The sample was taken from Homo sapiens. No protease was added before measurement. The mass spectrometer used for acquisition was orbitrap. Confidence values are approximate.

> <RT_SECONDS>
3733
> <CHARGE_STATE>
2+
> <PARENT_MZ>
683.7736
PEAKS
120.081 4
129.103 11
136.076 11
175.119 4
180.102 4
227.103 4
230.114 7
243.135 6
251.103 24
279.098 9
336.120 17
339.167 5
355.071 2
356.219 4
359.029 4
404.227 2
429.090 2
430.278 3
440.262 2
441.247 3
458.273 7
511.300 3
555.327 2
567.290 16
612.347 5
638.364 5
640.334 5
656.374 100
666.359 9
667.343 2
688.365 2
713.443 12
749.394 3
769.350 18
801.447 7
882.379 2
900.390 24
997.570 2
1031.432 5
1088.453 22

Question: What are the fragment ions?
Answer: 175.119 = y1 +R, 404.227 = y4 +GTA, 567.290 = y5 +Y, 769.350 = y7 +SD, 900.390 = y8 +M, 1031.432 = y9 +M, 1088.453 = y10 +G, 279.098 = b2 +DY, 336.120 = b3 +G, 882.379 = y8-H2O, 251.103 = a2, 230.114 = int GTA, 136.076 = Y immonium

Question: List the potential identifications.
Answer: DYGMMSDYGTAR
Probability: 0.99
Other candidates: none in contention

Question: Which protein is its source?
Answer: Catenin delta-1 (CTNND1, O60716), residues 295 to 306.